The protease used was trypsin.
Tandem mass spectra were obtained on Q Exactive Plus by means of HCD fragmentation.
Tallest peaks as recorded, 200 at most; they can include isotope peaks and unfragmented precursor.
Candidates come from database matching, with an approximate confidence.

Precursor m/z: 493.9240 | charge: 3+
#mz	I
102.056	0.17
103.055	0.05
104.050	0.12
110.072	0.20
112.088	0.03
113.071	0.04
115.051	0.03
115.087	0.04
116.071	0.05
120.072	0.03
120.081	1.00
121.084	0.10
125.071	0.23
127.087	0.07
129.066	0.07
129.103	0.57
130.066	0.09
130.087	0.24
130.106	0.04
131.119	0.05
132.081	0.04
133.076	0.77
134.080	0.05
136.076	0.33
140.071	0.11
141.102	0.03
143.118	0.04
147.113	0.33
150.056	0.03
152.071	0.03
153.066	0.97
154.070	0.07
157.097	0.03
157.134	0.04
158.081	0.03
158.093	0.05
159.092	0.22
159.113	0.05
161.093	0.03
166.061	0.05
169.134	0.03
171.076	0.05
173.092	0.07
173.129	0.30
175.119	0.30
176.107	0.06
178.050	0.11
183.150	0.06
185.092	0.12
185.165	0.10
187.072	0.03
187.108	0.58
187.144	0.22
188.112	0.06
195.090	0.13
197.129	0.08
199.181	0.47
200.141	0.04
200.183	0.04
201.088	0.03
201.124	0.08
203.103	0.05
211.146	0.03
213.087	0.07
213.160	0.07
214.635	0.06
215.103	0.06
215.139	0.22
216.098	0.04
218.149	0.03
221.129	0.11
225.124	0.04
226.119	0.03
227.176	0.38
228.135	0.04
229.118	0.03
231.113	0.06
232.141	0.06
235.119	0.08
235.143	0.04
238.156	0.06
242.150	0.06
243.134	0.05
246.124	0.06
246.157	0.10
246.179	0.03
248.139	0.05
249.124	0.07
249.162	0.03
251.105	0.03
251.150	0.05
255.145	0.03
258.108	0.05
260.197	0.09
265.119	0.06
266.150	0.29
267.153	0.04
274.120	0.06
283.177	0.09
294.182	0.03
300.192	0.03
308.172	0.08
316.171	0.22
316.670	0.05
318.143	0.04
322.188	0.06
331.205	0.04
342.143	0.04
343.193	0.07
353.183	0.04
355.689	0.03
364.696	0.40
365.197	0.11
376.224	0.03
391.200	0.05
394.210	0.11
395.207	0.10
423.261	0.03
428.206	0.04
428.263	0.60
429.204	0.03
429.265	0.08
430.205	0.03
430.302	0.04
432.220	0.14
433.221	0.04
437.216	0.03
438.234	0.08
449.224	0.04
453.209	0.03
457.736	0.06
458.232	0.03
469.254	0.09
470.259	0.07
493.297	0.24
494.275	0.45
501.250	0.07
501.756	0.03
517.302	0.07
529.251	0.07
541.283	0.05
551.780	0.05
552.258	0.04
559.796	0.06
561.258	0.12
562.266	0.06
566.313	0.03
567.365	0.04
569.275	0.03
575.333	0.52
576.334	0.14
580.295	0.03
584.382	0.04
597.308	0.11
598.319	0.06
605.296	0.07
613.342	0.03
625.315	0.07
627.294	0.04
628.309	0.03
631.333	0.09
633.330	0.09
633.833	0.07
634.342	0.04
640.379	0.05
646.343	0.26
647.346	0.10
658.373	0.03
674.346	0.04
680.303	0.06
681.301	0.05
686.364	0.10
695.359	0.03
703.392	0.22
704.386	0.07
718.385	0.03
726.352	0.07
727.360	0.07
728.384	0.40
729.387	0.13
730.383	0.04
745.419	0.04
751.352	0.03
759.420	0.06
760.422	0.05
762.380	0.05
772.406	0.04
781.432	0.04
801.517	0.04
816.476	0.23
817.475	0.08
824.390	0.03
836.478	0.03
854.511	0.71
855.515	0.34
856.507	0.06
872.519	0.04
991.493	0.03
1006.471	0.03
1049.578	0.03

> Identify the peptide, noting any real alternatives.
DVFKDLHSDYLK 99%

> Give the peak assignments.
- 110.072: Imm-H
- 120.081: Imm-F
- 121.084: Imm-F 13C
- 129.103: y1-H2O
- 130.087: y1-NH3
- 130.106: y1-H2O 13C
- 136.076: Imm-Y
- 147.113: y1
- 187.108: a2
- 188.112: a2 13C
- 215.103: b2
- 260.197: y2
- 423.261: y3
- 438.234: y7²⁺
- 529.251: b9²⁺
- 559.796: y9²⁺
- 605.296: b5
- 625.315: y5
- 633.330: y10²⁺
- 633.833: y10²⁺ 13C
- 674.346: y11-NH3²⁺
- 762.380: y6

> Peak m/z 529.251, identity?
For m/z 529.251, the assignment is b9²⁺: the first 9 residues (DVFKDLHSD), charge 2+.

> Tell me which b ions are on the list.
b2, b5 and b9.